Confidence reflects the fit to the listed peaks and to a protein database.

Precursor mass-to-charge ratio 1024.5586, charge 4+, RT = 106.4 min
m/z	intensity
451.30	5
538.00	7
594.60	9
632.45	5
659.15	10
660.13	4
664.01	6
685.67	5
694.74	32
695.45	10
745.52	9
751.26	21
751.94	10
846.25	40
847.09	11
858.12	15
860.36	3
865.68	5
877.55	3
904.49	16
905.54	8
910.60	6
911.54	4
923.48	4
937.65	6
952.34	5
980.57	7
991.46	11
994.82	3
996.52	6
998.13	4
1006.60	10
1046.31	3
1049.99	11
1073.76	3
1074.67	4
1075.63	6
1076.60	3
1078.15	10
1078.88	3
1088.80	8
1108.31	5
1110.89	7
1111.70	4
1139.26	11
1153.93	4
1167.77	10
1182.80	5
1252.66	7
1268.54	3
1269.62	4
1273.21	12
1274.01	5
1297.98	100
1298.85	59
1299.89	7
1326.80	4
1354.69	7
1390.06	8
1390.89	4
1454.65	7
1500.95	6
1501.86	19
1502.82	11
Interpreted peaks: 860.36 y8 | 1326.80 y12 | 664.01 y12^2+ | 846.25 y16^2+ | 910.60 y17^2+ | 994.82 y19^2+ | 1108.31 y22^2+ | 1297.98 y26^2+ | 1390.06 y28^2+ | 632.45 b3 | 745.52 b4 | 1075.63 b8 | 694.74 b11^2+ | 1501.86 b12 | 1076.60 b8 M+1 | 1502.82 b12 M+1
Hits:
1. [TMTpro]-VLDLSGN[Deamidated]ALEALPPGQGLGPAEPPGLPQLQSLNLSGNR (prob. 75%)
2. anything else (prob. 25%)

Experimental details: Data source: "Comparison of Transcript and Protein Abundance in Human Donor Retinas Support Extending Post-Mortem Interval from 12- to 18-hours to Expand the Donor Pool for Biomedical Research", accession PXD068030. In terms of species, the sample is from Homo sapiens. Sample details: material: retina (macular punch inferior to fovea); mixed in multiplex: post-mortem interval 12 h and 18 h, 7 donors; fraction: high pH fraction 29% acetonitrile. The proteins were cleaved with trypsin. How were the spectra acquired? On Orbitrap Eclipse, using CID. Fragment masses are of low resolution, good to about 0.5 m/z.